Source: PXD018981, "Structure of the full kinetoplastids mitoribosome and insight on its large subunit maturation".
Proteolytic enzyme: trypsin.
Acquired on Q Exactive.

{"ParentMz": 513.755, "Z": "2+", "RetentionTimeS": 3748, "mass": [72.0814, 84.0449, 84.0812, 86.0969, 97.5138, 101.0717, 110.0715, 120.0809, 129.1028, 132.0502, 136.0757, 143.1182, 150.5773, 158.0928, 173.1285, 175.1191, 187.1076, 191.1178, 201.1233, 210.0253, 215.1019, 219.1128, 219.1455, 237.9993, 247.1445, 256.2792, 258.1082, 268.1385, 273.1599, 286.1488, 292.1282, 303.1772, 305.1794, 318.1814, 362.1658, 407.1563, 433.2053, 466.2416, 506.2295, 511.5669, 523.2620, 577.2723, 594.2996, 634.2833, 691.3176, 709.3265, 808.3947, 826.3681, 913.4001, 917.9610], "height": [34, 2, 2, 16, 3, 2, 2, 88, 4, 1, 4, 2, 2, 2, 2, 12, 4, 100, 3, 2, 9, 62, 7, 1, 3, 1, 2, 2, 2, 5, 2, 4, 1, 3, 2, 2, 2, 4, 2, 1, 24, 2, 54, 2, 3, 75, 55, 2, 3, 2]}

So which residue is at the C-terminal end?
Arginine (R).

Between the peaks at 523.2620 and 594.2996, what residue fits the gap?
The gap comes to 71.0376. The residue that fits is alanine (A), residue mass 71.0371.

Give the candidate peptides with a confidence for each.
AFVDAGYQR [near certain]

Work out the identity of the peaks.
72.0814 imm(V)
84.0449 imm(Q-NH3)
101.0717 imm(Q)
120.0809 imm(F)
136.0757 imm(Y)
158.0928 y(1)-NH3
175.1191 y(1)
187.1076 int VD-CO
191.1178 a(2)
215.1019 int VD
219.1128 b(2)
247.1445 int FV
286.1488 y(2)-NH3
292.1282 int YQ
303.1772 y(2)
318.1814 b(3)
407.1563 int DAGY
433.2053 b(4)
466.2416 y(3)
523.2620 y(4)
577.2723 y(5)-NH3
594.2996 y(5)
691.3176 y(6)-H2O
709.3265 y(6)
808.3947 y(7)

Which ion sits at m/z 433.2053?
At m/z 433.2053 the ion is b(4), which denotes the first 4 residues (AFVD), charge 1+.

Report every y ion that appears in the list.
y1, y2, y3, y4, y5, y6 and y7.